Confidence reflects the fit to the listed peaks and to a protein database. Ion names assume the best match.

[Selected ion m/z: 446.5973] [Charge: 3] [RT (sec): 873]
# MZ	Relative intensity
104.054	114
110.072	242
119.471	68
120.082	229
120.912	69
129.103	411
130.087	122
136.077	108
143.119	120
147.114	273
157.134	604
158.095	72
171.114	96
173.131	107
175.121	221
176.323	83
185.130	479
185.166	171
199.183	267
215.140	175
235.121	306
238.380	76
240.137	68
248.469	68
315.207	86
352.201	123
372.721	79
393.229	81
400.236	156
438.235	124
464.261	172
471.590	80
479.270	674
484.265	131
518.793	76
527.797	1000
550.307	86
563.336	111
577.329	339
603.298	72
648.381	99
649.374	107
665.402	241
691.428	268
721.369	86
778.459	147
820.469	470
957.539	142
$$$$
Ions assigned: 175.121 -> y1; 393.229 -> y3; 464.261 -> y4; 563.336 -> y5; 691.428 -> y6; 820.469 -> y7; 957.539 -> y8; 479.270 -> y8^2; 527.797 -> y9^2; 352.201 -> y9^3; 577.329 -> y10^2; 185.130 -> b2; 158.095 -> y1-NH3; 518.793 -> y9-H2O^2; 157.134 -> a2; 143.119 -> internal VA-CO; 171.114 -> internal VA; 235.121 -> internal PH; 110.072 -> H immonium; 120.082 -> F immonium
Matches:
  ALVPHEKVAAFR	99%
Precursor error: +6.4 ppm | Backbone bonds with an ion: 9 of 11 | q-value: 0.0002 | Protein: Pyruvate:ferredoxin oxidoreductase (nifJ, A0A4P6HK05) | Location: 193-204 | Stretches of unproven order: A1-L2, A10-F11

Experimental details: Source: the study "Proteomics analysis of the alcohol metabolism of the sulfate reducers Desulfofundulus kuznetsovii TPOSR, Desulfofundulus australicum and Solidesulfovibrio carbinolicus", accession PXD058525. Conditions of this sample: material: cells; genotype: wild type; treatment: electron donor: ethanol; dose: 20 mM; medium: sulfate basal medium with cobalt and vitamin B12; time: mid-exponential phase. Proteins were cut into peptides with trypsin. Fragmentation was carried out by HCD, with Orbitrap Exploris 480 as the instrument.